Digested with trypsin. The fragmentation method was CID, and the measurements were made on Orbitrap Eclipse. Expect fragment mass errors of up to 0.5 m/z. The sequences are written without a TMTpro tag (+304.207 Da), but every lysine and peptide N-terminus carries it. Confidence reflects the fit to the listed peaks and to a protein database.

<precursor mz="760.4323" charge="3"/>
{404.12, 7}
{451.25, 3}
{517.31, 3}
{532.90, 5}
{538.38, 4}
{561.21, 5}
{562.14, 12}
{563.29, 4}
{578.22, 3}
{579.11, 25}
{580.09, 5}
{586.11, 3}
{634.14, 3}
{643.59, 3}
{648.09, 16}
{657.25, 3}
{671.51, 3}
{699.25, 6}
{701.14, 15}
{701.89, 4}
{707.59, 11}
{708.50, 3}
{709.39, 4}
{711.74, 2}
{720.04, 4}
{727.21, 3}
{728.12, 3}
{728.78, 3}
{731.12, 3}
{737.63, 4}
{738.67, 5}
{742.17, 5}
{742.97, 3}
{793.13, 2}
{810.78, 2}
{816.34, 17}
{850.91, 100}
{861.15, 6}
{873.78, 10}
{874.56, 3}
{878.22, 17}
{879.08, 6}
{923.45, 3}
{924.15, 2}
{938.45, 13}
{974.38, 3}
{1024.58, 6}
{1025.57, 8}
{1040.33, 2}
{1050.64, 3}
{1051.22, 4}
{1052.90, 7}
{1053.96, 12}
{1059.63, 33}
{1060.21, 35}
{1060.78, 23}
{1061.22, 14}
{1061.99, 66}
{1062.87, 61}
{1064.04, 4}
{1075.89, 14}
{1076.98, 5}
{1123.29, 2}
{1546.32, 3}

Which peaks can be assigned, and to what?
| m/z | ion |
|---|---|
| 451.25 | y1 |
| 579.11 | y2 |
| 878.22 | y5 |
| 816.34 | y12++ |
| 873.78 | y13++ |
| 938.45 | y14++ |
| 404.12 | b1 |
| 648.09 | b3 |
| 974.38 | b6 |
| 793.13 | b12++ |
| 850.91 | b13++ |
| 561.21 | y2-H2O |
| 562.14 | y2-NH3 |
| 563.29 | y2-NH3 iso1 |
| 580.09 | y2 iso1 |
| 879.08 | y5 iso1 |

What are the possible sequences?
VEDNVLTVARPSDQK (prob. 0.99)